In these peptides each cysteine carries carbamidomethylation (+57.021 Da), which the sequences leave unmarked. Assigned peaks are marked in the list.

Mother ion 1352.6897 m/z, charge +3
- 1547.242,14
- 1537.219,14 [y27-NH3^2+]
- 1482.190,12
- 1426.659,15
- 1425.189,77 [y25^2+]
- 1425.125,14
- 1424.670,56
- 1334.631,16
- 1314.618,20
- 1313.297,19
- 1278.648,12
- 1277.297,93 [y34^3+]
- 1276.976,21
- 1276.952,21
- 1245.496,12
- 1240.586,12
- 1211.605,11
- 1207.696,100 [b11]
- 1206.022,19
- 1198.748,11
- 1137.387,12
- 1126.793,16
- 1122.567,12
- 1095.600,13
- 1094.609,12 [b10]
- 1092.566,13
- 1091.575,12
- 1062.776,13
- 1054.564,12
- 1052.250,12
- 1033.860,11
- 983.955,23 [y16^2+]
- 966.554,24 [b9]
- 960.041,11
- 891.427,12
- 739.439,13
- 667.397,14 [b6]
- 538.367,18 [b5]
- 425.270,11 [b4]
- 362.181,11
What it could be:
1) IIPTLEEGLQLPSPTATSQLPLESDAVECLN[Deamidated]YQHYK, probability 20%
2) IIPTLEEGLQLPSPTATSQLPLESDAVECLNYQHYK via the M+1 peak, probability 10%
3) IIPTLEEGLQLPSPTATSQLPLESDAVECLNYQ[Deamidated]HYK, probability 10%
4) IIPTLEEGLQLPSPTATSQ[Deamidated]LPLESDAVECLNYQHYK, probability 10%
Observed mass: 4055.047 Da

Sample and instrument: The specimen is from Homo sapiens. Experimental condition: strain: FreeStyle 293-F; material: cells; treatment: biotinylated GCGR antagonist; dose: 1 µM; time: 10 min. The proteins underwent trypsin digestion.